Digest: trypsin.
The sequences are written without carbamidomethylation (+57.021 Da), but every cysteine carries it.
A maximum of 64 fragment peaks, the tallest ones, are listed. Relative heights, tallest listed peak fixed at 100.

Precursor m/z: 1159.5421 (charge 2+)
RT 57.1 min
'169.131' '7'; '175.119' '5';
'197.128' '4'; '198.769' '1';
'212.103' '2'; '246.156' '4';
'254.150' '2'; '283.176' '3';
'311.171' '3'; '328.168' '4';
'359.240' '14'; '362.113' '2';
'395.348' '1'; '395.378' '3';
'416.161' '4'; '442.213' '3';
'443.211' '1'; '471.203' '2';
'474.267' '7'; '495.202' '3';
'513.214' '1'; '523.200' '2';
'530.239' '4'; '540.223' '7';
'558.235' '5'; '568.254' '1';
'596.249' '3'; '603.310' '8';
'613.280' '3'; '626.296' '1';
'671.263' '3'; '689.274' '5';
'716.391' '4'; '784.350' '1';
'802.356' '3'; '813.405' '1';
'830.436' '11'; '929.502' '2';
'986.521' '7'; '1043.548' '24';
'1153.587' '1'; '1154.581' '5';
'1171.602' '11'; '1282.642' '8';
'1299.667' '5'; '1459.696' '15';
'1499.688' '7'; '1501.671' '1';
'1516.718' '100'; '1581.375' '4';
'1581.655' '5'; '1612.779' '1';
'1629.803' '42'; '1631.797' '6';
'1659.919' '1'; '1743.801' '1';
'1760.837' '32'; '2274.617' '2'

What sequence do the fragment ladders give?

Precursor (2+) at m/z 1159.5421: neutral mass 2317.070 Da.

Beginning at water plus a proton (19.018), read the y ions from the C-terminus:
y1 175.119: +156.101 = R
y2 246.156: +71.037 = A
y3 359.240: +113.084 = L/I
y4 474.267: +115.027 = D
y5 603.310: +129.043 = E
y6 716.391: +113.081 = L/I
y7 830.436: +114.045 = N
y8 929.502: +99.066 = V
y9 986.521: +57.019 = G
y10 1043.548: +57.027 = G
y11 1171.602: +128.054 = Q
y12 1299.667: +128.065 = Q
y13 1459.696: +160.029 = C(+57.02)
y14 1516.718: +57.022 = G
y15 1629.803: +113.085 = L/I
y16 1760.837: +131.034 = M
Final y -> MH+: 557.24 = an unassigned stretch

b ladder from the N-terminus, baseline proton = 1.007:
b? 362.113: +361.106 = an unassigned stretch
b? 558.235: +196.122 = maybe P + V; order not shown
b? 689.274: +131.039 = M
b? 802.356: +113.082 = L/I

Sequence with mass gaps: (361.106 Da)(196.122 Da)MLGCQQGGVNLEDLAR. Mass does not tell L from I, so L stands for either.

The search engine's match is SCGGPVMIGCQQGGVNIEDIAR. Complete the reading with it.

Gap 361.106 -> SC[Carbamidomethyl]GG (361.106)
Gap 196.122 -> PV (196.121)
Peptide mass: 2317.061 Da (calculated).

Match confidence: 99%
Marked peaks: y1 = 175.12, y2 = 246.16, y3 = 359.24, y4 = 474.27, y5 = 603.31, y6 = 716.39, y7 = 830.44, y8 = 929.50, y9 = 986.52, y10 = 1043.55, y11 = 1171.60, y12 = 1299.67, y13 = 1459.70, y14 = 1516.72, y15 = 1629.80, y16 = 1760.84, b4 = 362.11, b6 = 558.24, b7 = 689.27, b8 = 802.36, y7-NH3 = 813.41, y11-H2O = 1153.59, y11-NH3 = 1154.58, y12-NH3 = 1282.64, y14-NH3 = 1499.69, y15-NH3 = 1612.78, y16-NH3 = 1743.80, b6-H2O = 540.22, b7-H2O = 671.26, b8-H2O = 784.35, a6 = 530.24, internal PV = 197.13, internal GGP = 212.10, internal GPV = 254.15, internal GGPV = 311.17, internal PVM = 328.17